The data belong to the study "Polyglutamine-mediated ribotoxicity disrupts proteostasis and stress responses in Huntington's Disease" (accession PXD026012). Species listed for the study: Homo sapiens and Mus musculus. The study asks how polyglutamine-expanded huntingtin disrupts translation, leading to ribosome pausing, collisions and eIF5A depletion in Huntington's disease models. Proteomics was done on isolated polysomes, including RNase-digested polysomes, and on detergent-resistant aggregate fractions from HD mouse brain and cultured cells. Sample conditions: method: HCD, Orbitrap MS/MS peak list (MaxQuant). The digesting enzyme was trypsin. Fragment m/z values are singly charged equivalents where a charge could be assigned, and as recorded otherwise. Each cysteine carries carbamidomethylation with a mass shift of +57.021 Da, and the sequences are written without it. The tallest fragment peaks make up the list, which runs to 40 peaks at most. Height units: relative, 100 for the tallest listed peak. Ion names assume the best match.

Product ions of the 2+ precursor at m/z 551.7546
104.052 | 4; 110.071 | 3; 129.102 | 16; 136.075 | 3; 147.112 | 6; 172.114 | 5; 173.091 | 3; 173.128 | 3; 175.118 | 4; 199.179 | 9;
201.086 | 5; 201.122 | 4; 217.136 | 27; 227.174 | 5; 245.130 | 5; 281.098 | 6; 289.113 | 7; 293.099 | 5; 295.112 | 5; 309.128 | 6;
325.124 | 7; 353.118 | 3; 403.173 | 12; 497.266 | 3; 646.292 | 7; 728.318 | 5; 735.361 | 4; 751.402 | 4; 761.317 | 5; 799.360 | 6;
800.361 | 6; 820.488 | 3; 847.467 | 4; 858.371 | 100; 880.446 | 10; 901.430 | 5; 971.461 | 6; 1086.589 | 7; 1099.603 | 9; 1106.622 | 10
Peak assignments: [(104.052, "imm M"), (175.118, "y(1)+"), (217.136, "a(2)+"), (245.130, "b(2)+"), (646.292, "y(4)+"), (761.317, "y(5)+"), (858.371, "y(6)+"), (971.461, "y(7)+")]
Best candidate: MLPDK[Crotonyl]DCR, probability 0.90
Modifications: crotonylation on K5; Theoretical neutral mass: 1101.4947 Da; Error: -0.0 ppm; Matched intensity: 46%; Backbone bonds with an ion: 5 of 7; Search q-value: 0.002; Observed mass: 1101.495 Da